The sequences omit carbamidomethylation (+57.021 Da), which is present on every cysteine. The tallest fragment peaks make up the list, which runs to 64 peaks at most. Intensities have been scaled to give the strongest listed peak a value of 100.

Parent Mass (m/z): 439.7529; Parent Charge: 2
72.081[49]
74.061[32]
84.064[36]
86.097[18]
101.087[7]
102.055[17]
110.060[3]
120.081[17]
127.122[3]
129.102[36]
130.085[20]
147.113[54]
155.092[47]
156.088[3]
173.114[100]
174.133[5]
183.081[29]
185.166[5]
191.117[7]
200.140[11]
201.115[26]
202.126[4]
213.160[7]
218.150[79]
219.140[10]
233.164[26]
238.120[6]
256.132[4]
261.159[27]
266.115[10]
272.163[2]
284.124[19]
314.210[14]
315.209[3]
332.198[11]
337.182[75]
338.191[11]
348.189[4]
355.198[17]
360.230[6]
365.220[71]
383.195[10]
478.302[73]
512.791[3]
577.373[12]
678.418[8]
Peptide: EATVLFAK - very strong
Modifications: none
Backbone bonds with an ion: 6 of 7
Stretches of unproven order: E1-A2
Ion assignments:
immonium V: 72.081
immonium T: 74.061
immonium L/I: 86.097
a1: 102.055
immonium F: 120.081
y1-H2O: 129.102
y1-NH3: 130.085
y1: 147.113
int. VL-CO: 185.166
y2-H2O: 200.140
int. VL: 213.160
y2: 218.150
int. LF-CO: 233.164
int. LF: 261.159
int. ATV: 272.163
b3-H2O: 284.124
int. TVL: 314.210
int. LFA: 332.198
y3-NH3: 348.189
int. VLF: 360.230
y3: 365.220
b4-H2O: 383.195
y4: 478.302
y5: 577.373
y6: 678.418

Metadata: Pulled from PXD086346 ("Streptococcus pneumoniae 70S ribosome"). Source organism: Streptococcus pneumoniae TIGR4. Digested with trypsin. For these measurements the instrument was Q Exactive HF.